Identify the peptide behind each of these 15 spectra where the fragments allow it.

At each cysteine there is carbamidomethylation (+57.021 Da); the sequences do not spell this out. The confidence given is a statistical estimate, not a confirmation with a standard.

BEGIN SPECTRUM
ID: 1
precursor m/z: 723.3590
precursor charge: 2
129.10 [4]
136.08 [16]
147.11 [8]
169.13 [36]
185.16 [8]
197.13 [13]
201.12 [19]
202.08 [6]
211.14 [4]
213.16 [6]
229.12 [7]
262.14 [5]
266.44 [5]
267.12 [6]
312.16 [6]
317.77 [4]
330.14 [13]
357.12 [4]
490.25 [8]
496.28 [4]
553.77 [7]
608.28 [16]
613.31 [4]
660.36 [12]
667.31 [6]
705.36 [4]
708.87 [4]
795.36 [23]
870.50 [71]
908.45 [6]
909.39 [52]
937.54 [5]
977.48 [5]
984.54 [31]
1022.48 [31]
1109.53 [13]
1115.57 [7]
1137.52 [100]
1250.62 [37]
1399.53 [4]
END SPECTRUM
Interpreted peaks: y1 +K at 147.11, y2 +D at 262.14, y4 +DL at 490.25, y6 +GL at 660.36, y8 +PL at 870.50, y9 +N at 984.54, y10 +M at 1115.57, b2 +NS at 202.08, b3 +Q at 330.14, y1-H2O at 129.10, y11-H2O++ at 613.31, PLGLD internal at 496.28
Best hit: NSQMNPLGLDLDK picked at isotope +1
Assignment confidence: 0.99

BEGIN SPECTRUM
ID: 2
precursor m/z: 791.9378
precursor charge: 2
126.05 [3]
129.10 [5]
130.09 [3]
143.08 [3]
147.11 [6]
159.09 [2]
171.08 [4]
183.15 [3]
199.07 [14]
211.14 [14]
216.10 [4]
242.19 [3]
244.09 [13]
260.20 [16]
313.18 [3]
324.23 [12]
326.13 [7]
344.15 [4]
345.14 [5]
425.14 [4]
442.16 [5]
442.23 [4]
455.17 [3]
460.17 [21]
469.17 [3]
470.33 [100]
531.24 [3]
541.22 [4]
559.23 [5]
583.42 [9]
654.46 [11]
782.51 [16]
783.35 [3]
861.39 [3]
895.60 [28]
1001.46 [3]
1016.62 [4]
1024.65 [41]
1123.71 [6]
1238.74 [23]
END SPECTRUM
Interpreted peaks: y1 +K at 147.11, y2 +L at 260.20, y4 +PL at 470.33, y5 +L at 583.42, y6 +A at 654.46, y7 +Q at 782.51, y8 +L at 895.60, y9 +E at 1024.65, y10 +V at 1123.71, y11 +D at 1238.74, b3 +N[Deamidated]TQ at 345.14, b4 +D at 460.17, b5 +V at 559.23, y1-H2O at 129.10, y1-NH3 at 130.09, y2-H2O at 242.19, b2-H2O at 199.07, b4-H2O at 442.16, b5-H2O at 541.22, b7-H2O at 783.35, a5 at 531.24, LP-CO internal at 183.15, LP internal at 211.14, QD-CO internal at 216.10, QD internal at 244.09, LQA internal at 313.18, LPL internal at 324.23, DVE internal at 344.15, ELQA internal at 442.23
Best hit: N[Deamidated]TQDVELQALPLLK
Assignment confidence: 0.85
Runners-up: NTQ[Deamidated]DVELQALPLLK, 0.15

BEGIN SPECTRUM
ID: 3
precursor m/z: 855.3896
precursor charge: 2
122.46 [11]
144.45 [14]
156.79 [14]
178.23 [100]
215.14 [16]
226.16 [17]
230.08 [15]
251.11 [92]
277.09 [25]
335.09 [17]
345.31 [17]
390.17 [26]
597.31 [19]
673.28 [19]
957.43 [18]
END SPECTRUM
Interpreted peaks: y2 +TM at 251.11, b2 +NN[Deamidated] at 230.08, b6 at 673.28, b9 +VNA at 957.43, IM[Oxidation]E internal at 390.17
Best hit: NN[Deamidated]QSDIVNAIM[Oxidation]ELTM
Assignment confidence: 0.45
Runners-up: N[Deamidated]NQSDIVNAIM[Oxidation]ELTM, 0.40; none of these, 0.15

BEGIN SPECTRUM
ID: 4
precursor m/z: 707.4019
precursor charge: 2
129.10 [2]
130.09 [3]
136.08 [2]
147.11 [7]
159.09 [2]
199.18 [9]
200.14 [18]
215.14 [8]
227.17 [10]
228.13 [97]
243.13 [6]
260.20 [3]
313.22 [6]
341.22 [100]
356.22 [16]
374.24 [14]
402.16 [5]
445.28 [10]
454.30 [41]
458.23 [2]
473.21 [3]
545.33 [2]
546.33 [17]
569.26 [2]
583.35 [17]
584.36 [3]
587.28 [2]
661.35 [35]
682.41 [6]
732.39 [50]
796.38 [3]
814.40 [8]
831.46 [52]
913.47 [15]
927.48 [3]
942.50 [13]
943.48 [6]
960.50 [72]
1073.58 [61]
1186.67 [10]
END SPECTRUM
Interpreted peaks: y1 +K at 147.11, y2 +I at 260.20, y3 +N at 374.24, y4 +A at 445.28, y5 +T at 546.33, y6 +D at 661.35, y7 +A at 732.39, y8 +V at 831.46, y9 +E at 960.50, y10 +L at 1073.58, y11 +L at 1186.67, b2 +[Carbamyl]-AI at 228.13, b3 +L at 341.22, b4 +L at 454.30, b5 +E at 583.35, b6 +V at 682.41, y1-H2O at 129.10, y1-NH3 at 130.09, a2 at 200.14, a3 at 313.22, IL-CO internal at 199.18, LE-CO internal at 215.14, IL internal at 227.17, LE internal at 243.13, LLE internal at 356.22, DTAN internal at 402.16
Best hit: [Carbamyl]-AILLEVADTANIK
Assignment confidence: 0.90

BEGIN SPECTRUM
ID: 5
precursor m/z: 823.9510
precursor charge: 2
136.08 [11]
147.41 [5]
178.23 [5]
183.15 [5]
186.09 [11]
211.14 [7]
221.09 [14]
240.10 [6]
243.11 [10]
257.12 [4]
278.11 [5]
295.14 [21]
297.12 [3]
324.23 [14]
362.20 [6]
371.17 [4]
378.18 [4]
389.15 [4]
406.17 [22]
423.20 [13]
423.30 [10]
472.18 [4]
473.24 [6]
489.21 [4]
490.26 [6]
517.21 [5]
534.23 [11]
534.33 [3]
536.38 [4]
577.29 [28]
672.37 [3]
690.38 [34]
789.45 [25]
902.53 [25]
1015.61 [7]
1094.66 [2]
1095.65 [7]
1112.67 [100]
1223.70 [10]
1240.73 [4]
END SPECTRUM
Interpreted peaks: y3 +NTK at 362.20, y4 +Q at 490.26, y5 +S at 577.29, y6 +L at 690.38, y7 +V at 789.45, y8 +L at 902.53, y9 +I at 1015.61, y10 +P at 1112.67, y11 +Q at 1240.73, b2 +YG at 221.09, b3 +G at 278.11, b4 +Q at 406.17, b5 +Q at 534.23, y4-NH3 at 473.24, y6-H2O at 672.37, y10-H2O at 1094.66, y10-NH3 at 1095.65, y11-NH3 at 1223.70, b4-NH3 at 389.15, b5-NH3 at 517.21, a4 at 378.18, PI-CO internal at 183.15, GQ internal at 186.09, PI internal at 211.14, QN internal at 243.11, QQ internal at 257.12, PIL internal at 324.23, GGQQ internal at 371.17, PILV internal at 423.30, PILVL internal at 536.38, imm(Y) at 136.08
Best hit: YGGQQPILVLSQNTK picked at isotope +1
Assignment confidence: 0.99

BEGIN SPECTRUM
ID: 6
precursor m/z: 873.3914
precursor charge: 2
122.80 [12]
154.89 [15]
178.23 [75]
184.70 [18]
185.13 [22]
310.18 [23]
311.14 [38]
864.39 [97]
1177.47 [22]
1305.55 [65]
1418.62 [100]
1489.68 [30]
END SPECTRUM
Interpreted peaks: y2 +YK at 310.18, y11 at 1305.55, y12 +L at 1418.62, y13 +A at 1489.68, b3-NH3 at 311.14, b11-NH3 at 1177.47, p-H2O++ at 864.39, AL internal at 185.13
Best hit: QQALAEEEAAMNQYK with a sodium ion in place of a proton (+21.982 Da); the site is not settled
Assignment confidence: 0.40
Runners-up: none of these, 0.60

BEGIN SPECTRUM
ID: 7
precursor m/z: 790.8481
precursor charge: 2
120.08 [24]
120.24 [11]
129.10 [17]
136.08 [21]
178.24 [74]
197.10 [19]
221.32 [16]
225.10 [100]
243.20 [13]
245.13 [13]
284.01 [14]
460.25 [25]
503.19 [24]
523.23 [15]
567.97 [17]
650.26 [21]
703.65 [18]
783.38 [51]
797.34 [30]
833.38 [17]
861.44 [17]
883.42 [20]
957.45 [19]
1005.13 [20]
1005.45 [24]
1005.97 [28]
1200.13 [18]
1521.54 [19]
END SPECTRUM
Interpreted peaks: y6 at 783.38, b2 +SH at 225.10, b4 +YD at 503.19, b5 +F at 650.26, b6 +F at 797.34, y1-H2O at 129.10, a2 at 197.10, FP internal at 245.13, imm(F) at 120.08, imm(Y) at 136.08
Best hit: SHYDFFPYFDNK picked at isotope +1
Assignment confidence: 0.80
Runners-up: none of these, 0.20

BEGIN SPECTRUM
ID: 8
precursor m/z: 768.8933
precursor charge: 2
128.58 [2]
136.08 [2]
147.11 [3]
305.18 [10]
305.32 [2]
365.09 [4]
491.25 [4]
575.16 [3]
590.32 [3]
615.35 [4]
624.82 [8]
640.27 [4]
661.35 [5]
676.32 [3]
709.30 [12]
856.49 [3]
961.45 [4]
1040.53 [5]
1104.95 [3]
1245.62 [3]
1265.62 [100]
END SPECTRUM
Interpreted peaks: y1 +K at 147.11, y3 +SA at 305.18, y5 +AD at 491.25, y6 +V at 590.32, y7 +A at 661.35, y10 +NQH at 1040.53, y12 +PQ at 1265.62, PQNQHA internal at 676.32
Best hit: SAIPQNQHAVADSAK
Assignment confidence: 0.99

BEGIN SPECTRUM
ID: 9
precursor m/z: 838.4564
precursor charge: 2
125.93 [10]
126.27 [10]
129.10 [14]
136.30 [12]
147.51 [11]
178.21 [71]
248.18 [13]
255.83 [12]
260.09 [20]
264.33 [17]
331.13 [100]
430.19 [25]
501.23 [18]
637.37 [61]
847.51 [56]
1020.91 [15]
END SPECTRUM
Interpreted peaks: y5 at 637.37, y7 +PL at 847.51, b2 +[Carbamyl]-SE at 260.09, b3 +A at 331.13, b4 +V at 430.19, b5 +A at 501.23, y1-H2O at 129.10
Best hit: [Carbamyl]-SEAVAGASLPLPFVFK
Assignment confidence: 0.40
Runners-up: none of these, 0.60

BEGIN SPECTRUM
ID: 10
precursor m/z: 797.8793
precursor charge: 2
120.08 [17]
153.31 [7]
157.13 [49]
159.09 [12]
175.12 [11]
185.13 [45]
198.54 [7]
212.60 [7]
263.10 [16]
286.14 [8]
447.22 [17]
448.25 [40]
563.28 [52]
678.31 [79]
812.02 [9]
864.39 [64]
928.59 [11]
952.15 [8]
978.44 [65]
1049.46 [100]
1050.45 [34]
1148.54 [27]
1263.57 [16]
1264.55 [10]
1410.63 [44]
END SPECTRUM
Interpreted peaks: y1 +R at 175.12, y4 +VSS at 448.25, y5 +D at 563.28, y6 +N[Deamidated] at 678.31, y7 +W at 864.39, y8 +N at 978.44, y9 +A at 1049.46, y10 +V at 1148.54, y11 +D at 1263.57, y12 +F at 1410.63, b2 +AI at 185.13, b4 +FD at 447.22, a2 at 157.13, FD internal at 263.10, DVA internal at 286.14, imm(F) at 120.08, imm(W) at 159.09
Best hit: AIFDVANWN[Deamidated]DVSSR
Assignment confidence: 0.99

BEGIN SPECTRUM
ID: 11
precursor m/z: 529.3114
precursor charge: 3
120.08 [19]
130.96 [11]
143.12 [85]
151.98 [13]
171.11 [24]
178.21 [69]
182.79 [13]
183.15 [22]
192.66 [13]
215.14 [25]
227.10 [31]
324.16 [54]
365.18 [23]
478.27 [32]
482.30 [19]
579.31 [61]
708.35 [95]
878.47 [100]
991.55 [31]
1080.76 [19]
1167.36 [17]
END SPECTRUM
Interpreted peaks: y2 +W[Dioxidation]K at 365.18, y3 +L at 478.27, y4 +T at 579.31, y5 +E at 708.35, y7 +GI at 878.47, y8 +I at 991.55, b2 +AV at 171.11, b5 +ITP at 482.30, a2 at 143.12, IT internal at 215.14
Best hit: AVITPIIGIETLW[Dioxidation]K
Assignment confidence: 0.90

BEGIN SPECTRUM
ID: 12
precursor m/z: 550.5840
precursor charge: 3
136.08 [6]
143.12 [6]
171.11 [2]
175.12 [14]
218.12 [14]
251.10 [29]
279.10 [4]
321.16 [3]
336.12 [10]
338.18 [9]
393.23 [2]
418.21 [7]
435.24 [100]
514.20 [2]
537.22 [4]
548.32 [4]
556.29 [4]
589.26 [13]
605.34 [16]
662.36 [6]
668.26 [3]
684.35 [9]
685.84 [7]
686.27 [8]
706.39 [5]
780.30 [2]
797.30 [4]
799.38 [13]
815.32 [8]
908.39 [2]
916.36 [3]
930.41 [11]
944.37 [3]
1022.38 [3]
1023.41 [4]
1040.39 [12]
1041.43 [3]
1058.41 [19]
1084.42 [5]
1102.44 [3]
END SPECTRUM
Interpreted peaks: y1 +R at 175.12, y2 +Y at 338.18, y3 +P at 435.24, y3++ at 218.12, y4 +I at 548.32, y5 +G at 605.34, y6 +T at 706.39, b2 +DY at 279.10, b3 +G at 336.12, b7 at 815.32, b8 +E at 944.37, y2-NH3 at 321.16, y3-NH3 at 418.21, b7-H2O at 797.30, b10-H2O at 1084.42, a2 at 251.10, a8 at 916.36, GI-CO internal at 143.12, GI internal at 171.11, imm(Y) at 136.08
Best hit: DYGVLNEETGIPYR and an aluminium ion in place of three protons (+23.958 Da), position not fixed by the fragments
Assignment confidence: 0.90

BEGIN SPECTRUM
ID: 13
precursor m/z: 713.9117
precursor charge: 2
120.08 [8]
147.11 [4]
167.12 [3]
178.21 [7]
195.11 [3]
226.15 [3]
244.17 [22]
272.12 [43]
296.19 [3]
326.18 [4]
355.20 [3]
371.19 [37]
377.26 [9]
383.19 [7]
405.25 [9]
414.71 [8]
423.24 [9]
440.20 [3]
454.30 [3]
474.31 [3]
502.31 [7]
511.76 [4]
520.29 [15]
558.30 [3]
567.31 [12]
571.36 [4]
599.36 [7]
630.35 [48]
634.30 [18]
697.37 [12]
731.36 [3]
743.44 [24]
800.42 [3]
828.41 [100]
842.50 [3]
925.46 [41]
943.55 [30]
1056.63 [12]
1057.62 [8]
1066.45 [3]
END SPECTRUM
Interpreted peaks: y1 +K at 147.11, y6 at 630.35, y7 +L at 743.44, y8 +V at 842.50, y9 +T at 943.55, y10 +I at 1056.63, b2 +[Carbamyl]-DI at 272.12, b3 +V at 371.19, b5-H2O at 567.31, PGEV internal at 383.19
Best hit: [Carbamyl]-DIVITVLPGEVTK
Assignment confidence: 0.85
Runners-up: none of these, 0.15

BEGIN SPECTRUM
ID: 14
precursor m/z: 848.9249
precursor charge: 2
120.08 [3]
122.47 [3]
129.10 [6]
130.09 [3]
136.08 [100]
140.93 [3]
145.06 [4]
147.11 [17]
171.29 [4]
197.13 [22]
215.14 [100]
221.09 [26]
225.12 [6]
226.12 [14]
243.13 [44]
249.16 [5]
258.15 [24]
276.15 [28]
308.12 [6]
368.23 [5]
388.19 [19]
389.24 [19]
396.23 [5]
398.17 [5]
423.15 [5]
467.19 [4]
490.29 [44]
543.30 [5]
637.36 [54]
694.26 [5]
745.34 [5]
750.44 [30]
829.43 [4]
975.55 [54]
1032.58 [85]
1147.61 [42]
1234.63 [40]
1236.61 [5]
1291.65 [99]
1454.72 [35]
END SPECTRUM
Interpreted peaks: y1 +K at 147.11, y2 +E at 276.15, y3 +I at 389.24, y4 +T at 490.29, y5 +F at 637.36, y6 +L at 750.44, y8 +PQ at 975.55, y9 +G at 1032.58, y10 +N[Deamidated] at 1147.61, y11 +S at 1234.63, y12 +G at 1291.65, y13 +Y at 1454.72, b2 +EL at 243.13, y1-H2O at 129.10, y1-NH3 at 130.09, y2-H2O at 258.15, b2-H2O at 225.12, b3-H2O at 388.19, a2 at 215.14, GS internal at 145.06, YG internal at 221.09, PQ internal at 226.12, YGS internal at 308.12, GPQL internal at 396.23, N[Deamidated]GPQ internal at 398.17, YGSN[Deamidated] internal at 423.15, imm(F) at 120.08, imm(Y) at 136.08
Best hit: ELYGSN[Deamidated]GPQLFTIEK
Assignment confidence: 0.99

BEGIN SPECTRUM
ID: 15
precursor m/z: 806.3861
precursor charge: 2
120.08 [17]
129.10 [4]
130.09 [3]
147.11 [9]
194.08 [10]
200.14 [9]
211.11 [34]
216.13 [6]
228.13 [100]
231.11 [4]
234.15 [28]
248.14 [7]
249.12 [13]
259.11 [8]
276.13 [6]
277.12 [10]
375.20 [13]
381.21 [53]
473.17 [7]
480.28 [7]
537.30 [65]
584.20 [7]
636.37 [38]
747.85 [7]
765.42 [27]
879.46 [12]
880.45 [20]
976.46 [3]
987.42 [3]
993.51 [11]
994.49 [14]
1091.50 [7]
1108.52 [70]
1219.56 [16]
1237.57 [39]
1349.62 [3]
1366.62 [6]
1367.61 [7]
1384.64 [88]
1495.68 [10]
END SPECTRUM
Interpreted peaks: y1 +K at 147.11, y2 +S at 234.15, y3 +F at 381.21, y4 +V at 480.28, y5 +G at 537.30, y6 +V at 636.37, y7 +E at 765.42, y8 +N[Deamidated] at 880.45, y9 +N at 994.49, y10 +N at 1108.52, y11 +E at 1237.57, y12 +F at 1384.64, b2 +VQ at 228.13, b3 +F at 375.20, y1-H2O at 129.10, y1-NH3 at 130.09, y2-H2O at 216.13, y10-NH3 at 1091.50, y11-H2O at 1219.56, y12-H2O at 1366.62, y12-NH3 at 1367.61, y13-NH3 at 1495.68, y13-H2O++ at 747.85, b2-NH3 at 211.11, a2 at 200.14, QF-CO internal at 248.14, FE-CO internal at 249.12, FE-H2O internal at 259.11, QF internal at 276.13, FE internal at 277.12, imm(F) at 120.08
Best hit: VQFENNN[Deamidated]EVGVFSK
Assignment confidence: 0.45
Runners-up: VQFENN[Deamidated]NEVGVFSK, 0.35; VQFEN[Deamidated]NNEVGVFSK, 0.20

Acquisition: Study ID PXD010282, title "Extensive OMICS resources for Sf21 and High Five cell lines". Species in the dataset: Spodoptera frugiperda and Trichoplusia ni. The peptides result from digestion with trypsin. Fragment peaks have been charge-reduced to 1+ wherever their charge could be determined.